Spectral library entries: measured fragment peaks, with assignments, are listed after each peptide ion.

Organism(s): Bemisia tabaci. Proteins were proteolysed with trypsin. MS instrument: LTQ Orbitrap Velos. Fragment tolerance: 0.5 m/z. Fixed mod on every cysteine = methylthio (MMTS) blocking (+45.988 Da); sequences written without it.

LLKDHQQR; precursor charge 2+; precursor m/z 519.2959
175.14, 3 (y1)
199.14, 7 (a2)
226.11, 4
227.21, 3
244.20, 3
281.29, 9
285.16, 4
299.18, 4
302.22, 2
303.43, 5
305.55, 3
342.61, 3
355.58, 5
367.63, 2
372.46, 2
373.45, 5
385.46, 2
388.99, 4
390.33, 2
391.46, 6
397.65, 25
398.47, 3
405.63, 2
406.53, 100 (y6++)
413.42, 2
414.37, 2
415.33, 3
431.37, 11 (y3)
432.48, 2 (y3 isotope)
452.43, 6
453.70, 4
454.47, 3
455.34, 2
462.80, 24 (y7++)
463.40, 16
470.37, 28 (b4)
471.37, 6 (b4 isotope)
483.32, 3
489.09, 5
498.16, 2
500.24, 6
501.40, 30
502.24, 6
503.07, 11
507.37, 2
509.37, 24
510.50, 80 (precursor-H2O++)
511.26, 6
512.34, 2
568.24, 61 (y4)
569.23, 16 (y4 isotope)
607.38, 6 (b5)
608.33, 3 (b5 isotope)
665.31, 2 (y5-H2O)
666.31, 3 (y5-NH3)
683.28, 67 (y5)
684.25, 17 (y5 isotope)
713.83, 2
735.36, 4 (b6)
794.39, 2
811.36, 31 (y6)
812.34, 10 (y6 isotope)
863.38, 5 (b7)
864.41, 2 (b7 isotope)
How sure: high, 99%

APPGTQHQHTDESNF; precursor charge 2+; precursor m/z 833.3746
478.10, 4 (y4-H2O)
585.95, 7
591.39, 8
614.98, 4
636.89, 4
641.28, 4
649.30, 7
650.44, 27 (b12++)
658.43, 8
660.56, 4
667.04, 15
684.96, 16
689.26, 10 (b7)
694.06, 15 (y6-H2O or b13++)
706.60, 4
712.20, 6 (y6)
715.59, 13
716.27, 4
731.61, 4
732.48, 5
733.38, 8
740.59, 27
741.62, 26
742.36, 23
749.46, 59 (y13++)
751.00, 82 (b14++)
751.79, 6
760.07, 7
769.53, 10
781.02, 4
789.13, 23
789.84, 5
797.97, 47 (y14++)
801.65, 6
802.46, 10
806.64, 6
810.70, 14
811.40, 12
815.61, 58
816.31, 29
817.36, 12
818.48, 8
824.55, 100 (precursor-H2O++)
825.31, 11
849.31, 12 (y7)
850.23, 4 (y7 isotope)
954.40, 12 (b9)
955.46, 6 (b9 isotope)
960.28, 7 (y8-NH3)
977.37, 4 (y8)
1055.31, 10 (b10)
1056.43, 4 (b10 isotope)
1114.26, 9 (y9)
1170.36, 12 (b11)
1171.48, 7 (b11 isotope)
1299.40, 6 (b12)
1300.39, 4 (b12 isotope)
1386.42, 4 (b13)
1400.41, 14 (y12)
1401.36, 8 (y12 isotope)
1479.38, 4 (y13-H2O)
1480.31, 4 (y13-H2O isotope)
1497.40, 19 (y13)
1498.36, 17 (y13 isotope)
How sure: fairly high, 90%